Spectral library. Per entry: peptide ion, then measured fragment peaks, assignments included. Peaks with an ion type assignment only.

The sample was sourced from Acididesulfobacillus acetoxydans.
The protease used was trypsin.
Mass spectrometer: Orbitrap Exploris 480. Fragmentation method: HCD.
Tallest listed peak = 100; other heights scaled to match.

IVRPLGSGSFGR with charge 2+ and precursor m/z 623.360
<pre>
112.088 / 9% (immonium R-NH3)
120.081 / 8% (immonium F)
158.093 / 8% (y1-NH3)
175.120 / 16% (y1)
185.166 / 17% (a2)
213.160 / 10% (b2)
215.115 / 8% (y2-NH3)
352.236 / 6% (b3-NH3)
362.182 / 5% (y3-NH3)
369.263 / 44% (b3)
439.234 / 13% (y9^2)
466.232 / 10% (y4)
508.771 / 15% (y10-NH3^2)
517.282 / 9% (y10^2)
566.805 / 6% (y11^2)
614.343 / 25% (precursor-H2O^2)
614.846 / 27% (precursor-NH3^2)
667.316 / 12% (y7)
860.432 / 6% (y9-NH3)
867.514 / 12% (b9)
877.457 / 100% (y9)
1014.580 / 7% (b10)
1016.532 / 17% (y10-NH3)
1071.606 / 15% (b11)
</pre>
Probability: 99%